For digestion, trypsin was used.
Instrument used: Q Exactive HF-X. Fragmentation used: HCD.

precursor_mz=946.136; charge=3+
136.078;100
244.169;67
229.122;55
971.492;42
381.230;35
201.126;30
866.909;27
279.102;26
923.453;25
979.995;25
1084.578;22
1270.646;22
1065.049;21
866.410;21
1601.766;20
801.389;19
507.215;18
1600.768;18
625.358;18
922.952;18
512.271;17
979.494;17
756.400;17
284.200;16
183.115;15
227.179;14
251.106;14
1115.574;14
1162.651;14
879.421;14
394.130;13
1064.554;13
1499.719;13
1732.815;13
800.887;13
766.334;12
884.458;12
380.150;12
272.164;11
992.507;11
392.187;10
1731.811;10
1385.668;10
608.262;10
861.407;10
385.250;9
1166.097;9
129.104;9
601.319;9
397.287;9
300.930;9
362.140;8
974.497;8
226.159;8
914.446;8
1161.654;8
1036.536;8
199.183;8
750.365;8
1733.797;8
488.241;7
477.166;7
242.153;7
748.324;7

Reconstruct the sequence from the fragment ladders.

The 3+ precursor ion, m/z 946.136, has neutral mass 2835.386 Da.

y ions read from the C-terminal end; the starting point is water plus a proton (19.018):
y2 244.169: +225.151 = tentatively K + P, order unknown
y3 381.230: +137.061 = H
y4 512.271: +131.041 = M
y5 625.358: +113.087 = L/I
y6 756.400: +131.042 = M
y7 884.458: +128.058 = Q
y8 971.492: +87.034 = S
y9 1084.578: +113.086 = L/I
y? 1270.646: +186.068 = tentatively W, or A + D, or E + G, order unknown
y? 1385.668: +115.022 = D
y? 1499.719: +114.051 = N
y? 1600.768: +101.049 = T
y? 1731.811: +131.043 = M
Mass difference, last y ion to MH+: 1104.58 = a stretch that the mass alone does not identify

b ladder from the N-terminus, baseline proton = 1.007:
b2 229.122: +228.115 = tentatively D + L/I, or E + V, order unknown
b3 392.187: +163.065 = Y
b4 507.215: +115.028 = D
b5 608.262: +101.047 = T
b7 766.334: +158.072 = tentatively A + S, or G + T, order unknown
b8 879.421: +113.087 = L/I
b9 992.507: +113.086 = L/I

From b 992.507, y 1731.811 and the neutral mass: 113.08 = L/I

Partial sequence: [228.115]YDT[158.072]LLLMTND[186.068]LSQMLMH[225.151]. L stands for leucine or isoleucine, which have the same mass.

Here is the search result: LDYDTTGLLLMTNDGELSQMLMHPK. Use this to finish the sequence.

The gap of 228.115 is LD, calculated 228.111.
The gap of 158.072 is TG, calculated 158.069.
The gap of 186.068 is GE, calculated 186.064.
The gap of 225.151 is PK, calculated 225.148.
The whole peptide comes to 2835.349 Da, against 2835.386 measured.

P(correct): 99%
Ions assigned:
m/z 244.169: y2 +PK
m/z 381.230: y3 +H
m/z 512.271: y4 +M
m/z 625.358: y5 +L
m/z 756.400: y6 +M
m/z 884.458: y7 +Q
m/z 971.492: y8 +S
m/z 1084.578: y9 +L
m/z 1270.646: y11 +GE
m/z 1385.668: y12 +D
m/z 1499.719: y13 +N
m/z 750.365: y13(2+)
m/z 1600.768: y14 +T
m/z 800.887: y14(2+)
m/z 1731.811: y15 +M
m/z 866.410: y15(2+)
m/z 922.952: y16(2+) +L
m/z 979.494: y17(2+) +L
m/z 1064.554: y19(2+) +GL
m/z 229.122: b2 +LD
m/z 392.187: b3 +Y
m/z 507.215: b4 +D
m/z 608.262: b5 +T
m/z 766.334: b7 +TG
m/z 879.421: b8 +L
m/z 992.507: b9 +L
m/z 129.104: y1-18
m/z 226.159: y2-18
m/z 914.446: y16-17(2+)
m/z 748.324: b7-18
m/z 861.407: b8-18
m/z 974.497: b9-18
m/z 201.126: a2
m/z 199.183: int(LL-28)
m/z 227.179: int(LL)
m/z 251.106: int(DY-28)
m/z 272.164: int(TGL)
m/z 279.102: int(DY)
m/z 284.200: int(GLL)
m/z 362.140: int(YDT-18)
m/z 380.150: int(YDT)
m/z 385.250: int(TGLL)
m/z 394.130: int(DYD)
m/z 397.287: int(GLLL)
m/z 136.078: immonium Y
m/z 801.389: y14(2+) iso1
m/z 866.909: y15(2+) iso1
m/z 923.453: y16(2+) iso1
m/z 979.995: y17(2+) iso1
m/z 1065.049: y19(2+) iso1
m/z 1601.766: y14 iso1
m/z 1732.815: y15 iso1